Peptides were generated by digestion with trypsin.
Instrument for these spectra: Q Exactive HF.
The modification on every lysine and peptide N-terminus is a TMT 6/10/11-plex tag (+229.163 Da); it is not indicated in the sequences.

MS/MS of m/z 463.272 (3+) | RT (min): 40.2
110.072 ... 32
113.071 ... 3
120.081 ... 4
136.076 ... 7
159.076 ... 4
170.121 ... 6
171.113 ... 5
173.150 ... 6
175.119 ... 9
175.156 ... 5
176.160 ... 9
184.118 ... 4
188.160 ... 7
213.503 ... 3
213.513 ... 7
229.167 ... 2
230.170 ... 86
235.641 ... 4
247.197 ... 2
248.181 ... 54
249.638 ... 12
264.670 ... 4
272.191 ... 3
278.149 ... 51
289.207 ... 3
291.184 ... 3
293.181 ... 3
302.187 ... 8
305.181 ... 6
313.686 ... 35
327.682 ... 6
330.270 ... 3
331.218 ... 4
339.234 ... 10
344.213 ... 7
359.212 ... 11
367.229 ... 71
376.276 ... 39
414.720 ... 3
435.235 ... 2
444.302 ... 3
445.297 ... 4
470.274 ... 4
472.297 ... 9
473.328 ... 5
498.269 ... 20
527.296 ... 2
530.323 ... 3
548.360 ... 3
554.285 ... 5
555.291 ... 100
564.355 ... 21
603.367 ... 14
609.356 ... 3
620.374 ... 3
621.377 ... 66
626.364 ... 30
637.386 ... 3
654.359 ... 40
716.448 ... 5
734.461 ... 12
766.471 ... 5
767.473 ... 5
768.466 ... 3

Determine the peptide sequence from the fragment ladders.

Precursor m/z 463.272 at 3+ works out to 1386.794 Da neutral mass.

y series, read from the C-terminus, beginning at water plus a proton (19.018):
y1 376.276: +357.258 = K(+229.16)
y3 564.355: +188.079 = tentatively G + M, or S + T, order unknown
y4 621.377: +57.022 = G
y5 734.461: +113.084 = L/I
What is left from the last y ion to MH+: 653.34 = a gap, not read here

In the b series, reading runs from the N-terminus and begins at a proton (1.007):
b1 367.229: +366.222 = H with the terminal +229.16
b2 498.269: +131.040 = M
b3 555.291: +57.022 = G
b4 654.359: +99.068 = V

These singly charged ions give only part of the sequence: HMGVLG<gap 188.079>K. Mass does not tell L from I, so L stands for either.

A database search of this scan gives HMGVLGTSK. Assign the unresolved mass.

Gap 188.079 -> TS (188.080)
Peptide mass: 1386.806 Da (calculated).

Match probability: 0.99
Ion assignments: 110.072 Imm-H, 159.076 internal GT, 171.113 internal LG, 184.118 b1++, 230.170 cleaved tag, 249.638 b2++, 278.149 b3++, 302.187 y4-H2O++, 327.682 b4++, 339.234 a1, 367.229 b1, 376.276 y1, 445.297 y2-H2O, 470.274 a2, 498.269 b2, 527.296 a3, 555.291 b3, 564.355 y3, 603.367 y4-H2O, 621.377 y4, 626.364 a4, 654.359 b4, 716.448 y5-H2O, 734.461 y5